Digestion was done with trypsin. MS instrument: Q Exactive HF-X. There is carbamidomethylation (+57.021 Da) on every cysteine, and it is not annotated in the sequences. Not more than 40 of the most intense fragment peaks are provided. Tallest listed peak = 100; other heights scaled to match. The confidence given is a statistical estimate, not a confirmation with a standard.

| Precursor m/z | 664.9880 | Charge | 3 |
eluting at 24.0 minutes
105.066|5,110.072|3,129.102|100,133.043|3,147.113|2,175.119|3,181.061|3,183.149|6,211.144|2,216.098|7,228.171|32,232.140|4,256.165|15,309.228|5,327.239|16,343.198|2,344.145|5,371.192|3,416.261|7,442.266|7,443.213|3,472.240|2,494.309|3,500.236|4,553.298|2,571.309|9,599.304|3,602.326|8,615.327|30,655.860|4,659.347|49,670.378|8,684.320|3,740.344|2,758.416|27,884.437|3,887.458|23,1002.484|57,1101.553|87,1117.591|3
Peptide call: SQANLDSCPFHNQPHLK
Match confidence: 0.90
PTMs: only the fixed ones; Formula: C85H129N27O27S; Share of listed intensity explained: 22%; Bond coverage: 5 of 16; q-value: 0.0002; Neutral mass: 1991.942 Da; Stretches of unproven order: S1-Q2, A3-L5, D6-C8, P9-Q13, P14-L16
Ion assignments:
105.066|5 <unassigned>,110.072|3 <H immonium>,129.102|100 <y1-H2O>,133.043|3 <C(cam) immonium>,147.113|2 <y1>,175.119|3 <unassigned>,181.061|3 <unassigned>,183.149|6 <unassigned>,211.144|2 <unassigned>,216.098|7 <b2>,228.171|32 <unassigned>,232.140|4 <unassigned>,256.165|15 <unassigned>,309.228|5 <unassigned>,327.239|16 <unassigned>,343.198|2 <unassigned>,344.145|5 <unassigned>,371.192|3 <unassigned>,416.261|7 <unassigned>,442.266|7 <unassigned>,443.213|3 <unassigned>,472.240|2 <unassigned>,494.309|3 <y4>,500.236|4 <unassigned>,553.298|2 <unassigned>,571.309|9 <unassigned>,599.304|3 <unassigned>,602.326|8 <unassigned>,615.327|30 <unassigned>,655.860|4 <unassigned>,659.347|49 <unassigned>,670.378|8 <unassigned>,684.320|3 <unassigned>,740.344|2 <y12++>,758.416|27 <unassigned>,884.437|3 <unassigned>,887.458|23 <unassigned>,1002.484|57 <unassigned>,1101.553|87 <unassigned>,1117.591|3 <y9>
Probable second peptide in the scan: VKVDEVGGEALGR (2+), giving y1 (175.119), b2 (228.171), y2 (232.140), b3 (327.239), y4 (416.261), b4 (442.266), b5 (571.309), y6 (602.326), y7 (659.347), b6 (670.378), y8 (758.416), y9 (887.458), y10 (1002.484), y11 (1101.553)